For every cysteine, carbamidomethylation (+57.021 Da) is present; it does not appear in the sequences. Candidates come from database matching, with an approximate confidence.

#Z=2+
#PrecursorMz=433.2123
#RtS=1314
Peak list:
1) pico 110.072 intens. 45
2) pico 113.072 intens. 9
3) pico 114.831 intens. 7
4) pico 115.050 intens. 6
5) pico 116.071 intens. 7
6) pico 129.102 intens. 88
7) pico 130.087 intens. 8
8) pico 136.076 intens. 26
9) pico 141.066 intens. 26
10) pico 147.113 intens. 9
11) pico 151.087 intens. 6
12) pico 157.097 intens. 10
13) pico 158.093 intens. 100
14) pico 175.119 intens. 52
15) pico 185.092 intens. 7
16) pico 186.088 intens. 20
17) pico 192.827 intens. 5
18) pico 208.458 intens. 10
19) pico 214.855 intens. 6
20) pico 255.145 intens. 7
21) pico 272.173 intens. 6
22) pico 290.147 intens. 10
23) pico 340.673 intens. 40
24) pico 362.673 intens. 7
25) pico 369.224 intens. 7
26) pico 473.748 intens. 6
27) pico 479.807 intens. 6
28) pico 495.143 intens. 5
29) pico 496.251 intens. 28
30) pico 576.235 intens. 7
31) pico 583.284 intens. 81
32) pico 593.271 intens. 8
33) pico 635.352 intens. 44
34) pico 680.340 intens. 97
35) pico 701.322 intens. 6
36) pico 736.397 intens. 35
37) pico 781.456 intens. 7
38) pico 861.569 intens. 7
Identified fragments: 175.12: y_1 | 496.25: y_4 | 583.28: y_5 | 680.34: y_6 | 340.67: y_6^2 | 186.09: b_2 | 158.09: a_2 | 255.15: a_3 | 157.10: internal PS-CO | 185.09: internal PS | 136.08: imm Y
Proposed sequence: NAPSAYSR (98%)
Molecular formula: C36H56N12O13 | Theoretical neutral mass: 864.4090 Da | Error: +1.2 ppm | Bonds covered: 4 of 7 | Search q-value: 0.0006 | Protein match: Engulfment and cell motility protein 3 (ELMO3, Q96BJ8) | Taxon: Homo sapiens | Neutral mass: 864.410 Da | Order not shown by the fragments: N1-A2, A5-S7

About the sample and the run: Organism of origin: Homo sapiens. Digest: trypsin. The instrument in this experiment was Q Exactive HF.